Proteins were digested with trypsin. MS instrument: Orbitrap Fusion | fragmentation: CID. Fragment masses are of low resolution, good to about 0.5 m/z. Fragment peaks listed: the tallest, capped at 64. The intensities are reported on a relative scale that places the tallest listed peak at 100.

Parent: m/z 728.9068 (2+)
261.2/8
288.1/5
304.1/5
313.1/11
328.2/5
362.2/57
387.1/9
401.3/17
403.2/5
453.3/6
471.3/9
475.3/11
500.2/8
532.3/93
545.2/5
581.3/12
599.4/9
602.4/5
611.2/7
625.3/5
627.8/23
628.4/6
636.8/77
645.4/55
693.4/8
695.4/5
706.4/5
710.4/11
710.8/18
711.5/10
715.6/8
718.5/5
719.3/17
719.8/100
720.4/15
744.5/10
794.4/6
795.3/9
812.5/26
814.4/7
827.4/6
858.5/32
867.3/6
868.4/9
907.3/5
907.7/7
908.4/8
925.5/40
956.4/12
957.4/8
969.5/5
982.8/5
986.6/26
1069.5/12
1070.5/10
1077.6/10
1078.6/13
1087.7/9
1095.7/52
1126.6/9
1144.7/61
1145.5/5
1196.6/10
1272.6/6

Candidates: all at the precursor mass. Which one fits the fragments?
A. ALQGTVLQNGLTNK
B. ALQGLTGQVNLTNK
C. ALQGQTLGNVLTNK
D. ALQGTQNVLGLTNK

Answer: D
Matches (b and y ions) = 16 for A, 13 for B, 14 for C and 21 for D.

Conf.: 99%
Assignments: 261.2 [y2], 313.1 [b3], 362.2 [y3], 453.3 [b5-H2O], 471.3 [b5], 475.3 [y4], 532.3 [y5], 581.3 [b6-H2O], 599.4 [b6], 627.8 [y12-H2O^2], 628.4 [y6-NH3], 636.8 [y12^2], 645.4 [y6], 693.4 [y13^2], 695.4 [b7-H2O], 719.8 [precursor-H2O^2], 744.5 [y7], 794.4 [b8-H2O], 812.5 [b8], 858.5 [y8], 907.7 [b9-H2O], 925.5 [b9], 986.6 [y9], 1077.6 [b11-H2O], 1078.6 [b11-NH3], 1087.7 [y10], 1095.7 [b11], 1126.6 [y11-H2O], 1144.7 [y11], 1145.5 [y11 iso1], 1196.6 [b12], 1272.6 [y12]